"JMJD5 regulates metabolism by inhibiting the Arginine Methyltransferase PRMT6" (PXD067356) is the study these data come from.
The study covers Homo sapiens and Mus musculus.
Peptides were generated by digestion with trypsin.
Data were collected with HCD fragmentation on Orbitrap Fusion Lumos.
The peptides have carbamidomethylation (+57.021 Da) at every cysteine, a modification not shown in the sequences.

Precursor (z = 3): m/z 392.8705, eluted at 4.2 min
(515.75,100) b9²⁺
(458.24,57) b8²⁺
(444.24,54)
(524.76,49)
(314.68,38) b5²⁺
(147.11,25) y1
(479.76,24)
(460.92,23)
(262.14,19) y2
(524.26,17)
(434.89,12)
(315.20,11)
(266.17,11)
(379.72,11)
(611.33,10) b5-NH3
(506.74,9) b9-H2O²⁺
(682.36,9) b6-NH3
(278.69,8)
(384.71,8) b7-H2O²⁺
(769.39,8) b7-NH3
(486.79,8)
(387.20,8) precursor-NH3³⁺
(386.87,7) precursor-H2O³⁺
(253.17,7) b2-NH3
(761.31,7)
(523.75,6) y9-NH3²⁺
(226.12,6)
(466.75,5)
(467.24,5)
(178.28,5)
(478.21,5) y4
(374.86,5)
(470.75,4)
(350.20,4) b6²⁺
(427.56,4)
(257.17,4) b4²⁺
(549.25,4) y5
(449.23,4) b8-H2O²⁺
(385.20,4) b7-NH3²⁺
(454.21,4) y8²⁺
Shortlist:
* IRSRDASEDK, probability 99%
Modifications: none
Molecular formula: C46H81N17O19
Calculated monoisotopic mass: 1175.5895 Da
Precursor mass error: +0.2 ppm
Intensity explained: 56%
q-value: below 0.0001
Organism: Homo sapiens
Precursor neutral mass: 1175.590 Da
Residues whose order the peaks leave open: I1-R2, S3-R4, S7-E8